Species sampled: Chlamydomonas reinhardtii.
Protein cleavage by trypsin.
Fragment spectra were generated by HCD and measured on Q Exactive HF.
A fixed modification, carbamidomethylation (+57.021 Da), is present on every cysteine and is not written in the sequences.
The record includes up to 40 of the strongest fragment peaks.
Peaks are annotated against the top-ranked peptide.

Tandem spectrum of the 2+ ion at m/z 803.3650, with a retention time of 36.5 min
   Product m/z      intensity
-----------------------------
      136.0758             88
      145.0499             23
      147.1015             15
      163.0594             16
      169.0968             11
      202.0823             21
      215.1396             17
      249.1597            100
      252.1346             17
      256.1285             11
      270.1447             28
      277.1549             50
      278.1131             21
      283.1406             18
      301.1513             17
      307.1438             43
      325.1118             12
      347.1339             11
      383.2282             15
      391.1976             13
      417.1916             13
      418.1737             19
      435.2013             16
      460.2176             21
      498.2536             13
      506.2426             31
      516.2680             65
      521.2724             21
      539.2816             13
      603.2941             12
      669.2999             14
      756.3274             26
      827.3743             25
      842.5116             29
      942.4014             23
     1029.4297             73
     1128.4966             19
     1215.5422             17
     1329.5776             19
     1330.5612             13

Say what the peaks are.
  307.1438 y2 +CK
  435.2013 y3 +Q
  506.2426 y4 +A
  669.2999 y5 +Y
  756.3274 y6 +S
  827.3743 y7 +A
  942.4014 y8 +D
  1029.4297 y9 +S
  1128.4966 y10 +V
  1215.5422 y11 +S
  1329.5776 y12 +N
  277.1549 b2 +LY
  391.1976 b3 +N
  417.1916 y3-H2O
  418.1737 y3-NH3
  460.2176 b4-H2O
  249.1597 a2
  202.0823 NS internal
  278.1131 YN internal
  283.1406 NSV-H2O internal
  301.1513 NSV internal
  136.0758 immonium Y

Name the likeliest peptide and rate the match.
LYNSVSDASYAQCK
Confidence: 99%
Runners-up: none close